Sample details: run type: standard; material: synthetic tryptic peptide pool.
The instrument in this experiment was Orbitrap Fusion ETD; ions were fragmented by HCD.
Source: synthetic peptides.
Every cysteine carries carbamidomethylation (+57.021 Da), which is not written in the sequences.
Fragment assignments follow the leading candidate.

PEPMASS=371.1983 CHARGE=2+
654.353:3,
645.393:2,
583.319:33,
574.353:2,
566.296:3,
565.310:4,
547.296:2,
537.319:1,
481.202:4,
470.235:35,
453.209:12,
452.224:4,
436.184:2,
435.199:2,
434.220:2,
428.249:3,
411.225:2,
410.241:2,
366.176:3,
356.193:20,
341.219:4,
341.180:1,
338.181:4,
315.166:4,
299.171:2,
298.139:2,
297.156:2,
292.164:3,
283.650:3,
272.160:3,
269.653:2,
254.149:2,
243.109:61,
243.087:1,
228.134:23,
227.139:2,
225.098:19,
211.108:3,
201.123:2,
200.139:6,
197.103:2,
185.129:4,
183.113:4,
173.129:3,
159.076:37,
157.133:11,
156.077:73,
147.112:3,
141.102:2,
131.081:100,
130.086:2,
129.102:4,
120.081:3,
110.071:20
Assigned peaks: 156.077 y1 +H; 243.109 y2 +S; 356.193 y3 +L; 470.235 y4 +N; 583.319 y5 +L; 292.164 y5++; 654.353 y6 +A; 159.076 b2 +SA; 272.160 b3 +L; 225.098 y2-H2O; 338.181 y3-H2O; 452.224 y4-H2O; 453.209 y4-NH3; 565.310 y5-H2O; 566.296 y5-NH3; 283.650 y5-NH3++; 254.149 b3-H2O; 131.081 a2; 157.133 internal AL-CO; 173.129 internal LS-CO; 183.113 internal LS-H2O; 185.129 internal AL; 200.139 internal LN-CO; 201.123 internal LS; 228.134 internal LN; 297.156 internal NLS-H2O; 299.171 internal ALN; 315.166 internal NLS; 341.219 internal LNL; 428.249 internal LNLS; 110.071 Imm-H
Peptide: SALNLSH [99%]
Calculated mass: 740.3817 Da; Precursor error: +0.5 ppm; Share of listed intensity explained: 91%; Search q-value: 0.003; Residues the ladder does not order: none